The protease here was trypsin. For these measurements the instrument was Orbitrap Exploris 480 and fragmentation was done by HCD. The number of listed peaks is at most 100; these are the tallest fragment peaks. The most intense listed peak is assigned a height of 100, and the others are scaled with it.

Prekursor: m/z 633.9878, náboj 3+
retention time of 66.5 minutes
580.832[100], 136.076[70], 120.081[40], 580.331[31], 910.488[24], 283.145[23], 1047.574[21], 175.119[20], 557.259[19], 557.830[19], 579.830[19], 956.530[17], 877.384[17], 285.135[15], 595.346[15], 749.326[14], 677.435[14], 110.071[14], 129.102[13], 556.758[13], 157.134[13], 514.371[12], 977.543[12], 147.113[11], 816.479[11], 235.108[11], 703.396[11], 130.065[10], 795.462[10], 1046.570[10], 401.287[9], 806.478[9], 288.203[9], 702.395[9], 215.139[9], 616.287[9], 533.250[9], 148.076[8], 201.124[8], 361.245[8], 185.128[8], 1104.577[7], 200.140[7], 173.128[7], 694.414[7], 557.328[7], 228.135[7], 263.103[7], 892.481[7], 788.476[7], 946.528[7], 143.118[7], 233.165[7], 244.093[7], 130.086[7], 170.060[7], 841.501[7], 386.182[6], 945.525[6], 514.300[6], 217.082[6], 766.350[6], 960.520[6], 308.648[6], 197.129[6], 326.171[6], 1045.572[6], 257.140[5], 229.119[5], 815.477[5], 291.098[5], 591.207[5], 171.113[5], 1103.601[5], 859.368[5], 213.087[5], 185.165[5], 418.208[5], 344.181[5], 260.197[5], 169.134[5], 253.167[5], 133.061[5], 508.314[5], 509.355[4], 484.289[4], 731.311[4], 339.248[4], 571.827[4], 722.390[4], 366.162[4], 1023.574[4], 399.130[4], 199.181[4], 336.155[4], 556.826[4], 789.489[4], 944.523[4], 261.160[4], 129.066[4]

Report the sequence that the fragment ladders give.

Neutral precursor mass: 1898.942 Da, from m/z 633.9878 at charge 3+.

From the C-terminus, the y series, with water plus one proton (19.018) as its origin:
y1 147.113: +128.095 = K
y2 260.197: +113.084 = L/I
y3 361.245: +101.048 = T
y4 508.314: +147.069 = F
y5 595.346: +87.032 = S
y6 694.414: +99.068 = V
y7 795.462: +101.048 = T
y8 910.488: +115.026 = D
y9 1023.574: +113.086 = L/I
Last y -> MH+ (whole peptide): 876.37 = a gap that this step does not resolve

With a proton (1.007) as the starting point, the b ladder from the N-terminus reads:
b2 285.135: +284.128 = a gap (could be F + H, in either order)
b3 386.182: +101.047 = T
b4 533.250: +147.068 = F
b6 749.326: +216.076 = a gap (could be D + T, or E + S, in either order)
b7 877.384: +128.058 = Q

That gives <284.128>TF<216.076>QLDTVSFTLK; these steps do not settle the rest. L = Leu or Ile.

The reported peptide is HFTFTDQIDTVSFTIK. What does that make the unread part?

284.128: HF, 284.127 by calculation
216.076: TD, 216.075 by calculation
The peptide's calculated mass is 1898.941 Da.

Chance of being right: 99%
Assignments: immonium H 110.07, immonium F 120.08, y(1)-H2O 129.10, y(1)-NH3 130.09, y(1) 147.11, a(2) 257.14, y(2) 260.20, b(2) 285.14, b(5)-H2O 2+ 308.65, internal-SFT 336.16, y(3) 361.25, b(6)-H2O 2+ 366.16, b(3) 386.18, y(4) 508.31, b(4) 533.25, y(5) 595.35, b(5)-H2O 616.29, y(6) 694.41, b(6)-H2O 731.31, b(6) 749.33, y(7) 795.46, b(7)-H2O 859.37, b(7) 877.38, y(8)-H2O 892.48, y(8) 910.49, y(9) 1023.57